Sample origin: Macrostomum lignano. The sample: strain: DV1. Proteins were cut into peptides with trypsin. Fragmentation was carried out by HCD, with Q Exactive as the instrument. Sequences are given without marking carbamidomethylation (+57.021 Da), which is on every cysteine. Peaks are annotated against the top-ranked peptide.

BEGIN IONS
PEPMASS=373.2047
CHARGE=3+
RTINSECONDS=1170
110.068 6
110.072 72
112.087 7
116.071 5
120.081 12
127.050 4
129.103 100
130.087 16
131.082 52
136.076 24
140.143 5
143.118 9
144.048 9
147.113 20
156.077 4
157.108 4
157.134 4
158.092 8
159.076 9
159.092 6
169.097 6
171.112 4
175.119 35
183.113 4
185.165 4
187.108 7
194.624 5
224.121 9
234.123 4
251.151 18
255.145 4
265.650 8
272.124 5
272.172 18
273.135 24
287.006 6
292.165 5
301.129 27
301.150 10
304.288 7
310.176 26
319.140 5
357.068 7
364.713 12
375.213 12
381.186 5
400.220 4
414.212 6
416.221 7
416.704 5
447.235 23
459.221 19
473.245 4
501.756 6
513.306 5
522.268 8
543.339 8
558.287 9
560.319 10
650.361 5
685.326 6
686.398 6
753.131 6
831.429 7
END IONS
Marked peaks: y1 147.113 | y2 310.176 | y3 447.235 | y3++ 224.121 | y4 560.319 | y7 831.429 | y7++ 416.221 | b2 159.076 | b5 459.221 | b6 558.287 | y1-H2O 129.103 | y1-NH3 130.087 | y2-H2O 292.165 | a2 131.082 | int GDV 272.124 | int KGD 301.150 | int KGDV 400.220 | int LHY 414.212 | imm(H) 110.072 | imm(Y) 136.076
Match: SAKGDVLHYK
Probability: 99%
Modified residues: none
Molecular formula: C50H80N14O15
Precursor error: -0.4 ppm
Matched intensity: 54%
Bonds covered: 7 of 9
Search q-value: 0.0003